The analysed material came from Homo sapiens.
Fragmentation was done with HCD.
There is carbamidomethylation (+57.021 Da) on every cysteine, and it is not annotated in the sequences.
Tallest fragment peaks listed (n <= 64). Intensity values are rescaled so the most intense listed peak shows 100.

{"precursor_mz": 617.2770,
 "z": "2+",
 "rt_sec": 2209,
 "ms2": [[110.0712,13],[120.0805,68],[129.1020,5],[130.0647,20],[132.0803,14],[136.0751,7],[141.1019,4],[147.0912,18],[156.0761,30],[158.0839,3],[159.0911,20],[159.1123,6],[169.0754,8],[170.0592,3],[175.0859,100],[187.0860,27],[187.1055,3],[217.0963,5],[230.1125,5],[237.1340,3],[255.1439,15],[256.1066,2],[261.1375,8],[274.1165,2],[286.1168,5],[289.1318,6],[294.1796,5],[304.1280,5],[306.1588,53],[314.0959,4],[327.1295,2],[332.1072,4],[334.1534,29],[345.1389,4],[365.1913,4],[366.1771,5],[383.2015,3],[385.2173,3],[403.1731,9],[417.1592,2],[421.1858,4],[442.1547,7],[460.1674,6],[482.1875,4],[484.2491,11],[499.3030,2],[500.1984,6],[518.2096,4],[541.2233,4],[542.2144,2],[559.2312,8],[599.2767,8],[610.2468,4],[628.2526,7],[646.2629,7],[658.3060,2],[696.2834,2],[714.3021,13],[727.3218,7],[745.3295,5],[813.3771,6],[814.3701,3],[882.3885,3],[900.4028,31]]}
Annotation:
| m/z | ion |
|---|---|
| 156.0761 | y1 |
| 255.1439 | y2 |
| 383.2015 | y3 |
| 484.2491 | y4 |
| 599.2767 | y5 |
| 714.3021 | y6 |
| 813.3771 | y7 |
| 900.4028 | y8 |
| 334.1534 | b2 |
| 421.1858 | b3 |
| 237.1340 | y2-H2O |
| 365.1913 | y3-H2O |
| 366.1771 | y3-NH3 |
| 882.3885 | y8-H2O |
| 403.1731 | b3-H2O |
| 306.1588 | a2 |
| 159.1123 | SV-CO internal |
| 187.1055 | SV internal |
| 230.1125 | TQ internal |
| 256.1066 | WS-H2O internal |
| 274.1165 | WS internal |
| 314.0959 | DDT-H2O internal |
| 327.1295 | DTQ-H2O internal |
| 332.1072 | DDT internal |
| 345.1389 | DTQ internal |
| 417.1592 | SVDD internal |
| 460.1674 | DDTQ internal |
| 110.0712 | immonium H |
| 120.0805 | immonium F |
| 159.0911 | immonium W |
Suggested sequence: FWSVDDTQVH [99%]
Chemical formula: C56H76N14O18
Calculated mass: 1232.5462 Da
Backbone bonds with an ion: 8 of 9
Source protein: 4-hydroxyphenylpyruvate dioxygenase (HPD, P32754)
Position in protein: 209-218
Protein's organism: Homo sapiens
Measured neutral mass: 1232.539 Da
Order taken from the database: F1-W2